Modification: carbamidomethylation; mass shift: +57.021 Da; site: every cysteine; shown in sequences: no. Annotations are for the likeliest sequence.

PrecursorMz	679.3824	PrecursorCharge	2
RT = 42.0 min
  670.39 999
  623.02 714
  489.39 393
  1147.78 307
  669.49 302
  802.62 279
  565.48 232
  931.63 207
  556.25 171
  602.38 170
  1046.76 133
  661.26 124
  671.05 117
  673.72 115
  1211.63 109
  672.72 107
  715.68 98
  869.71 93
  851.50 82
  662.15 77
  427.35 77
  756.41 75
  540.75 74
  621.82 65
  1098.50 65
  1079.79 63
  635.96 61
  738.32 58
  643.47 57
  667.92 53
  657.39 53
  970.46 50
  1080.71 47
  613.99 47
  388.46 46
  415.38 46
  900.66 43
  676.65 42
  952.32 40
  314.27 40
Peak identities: y3 +QIK = 388.46; y4 +T = 489.39; y5 +L = 602.38; y6 +L = 715.68; y7 +S = 802.62; y8 +E = 931.63; y9 +D = 1046.76; y10 +T = 1147.78; y11^2 +P = 623.02; b4 = 427.35; b5 +E = 556.25; b6 +S = 643.47; b7 +L = 756.41; b8 +L = 869.71; b9 +T = 970.46; b10 +Q = 1098.50; b11 +I = 1211.63; y10-H2O^2 = 565.48; y11-H2O^2 = 613.99; b7-H2O = 738.32; b8-H2O = 851.50; parent-H2O^2 = 670.39
Suggested sequence: LPTDESLLTQIK, probability 99%
Chemical formula: C60H104N14O21
Precursor error: +0.1 ppm
Precursor neutral mass: 1356.750 Da

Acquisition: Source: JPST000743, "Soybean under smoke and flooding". The sample: organism: Glycine max. The protease used was trypsin. Spectrometer: LTQ Orbitrap. MS2 resolution: low (0.5 m/z tolerance).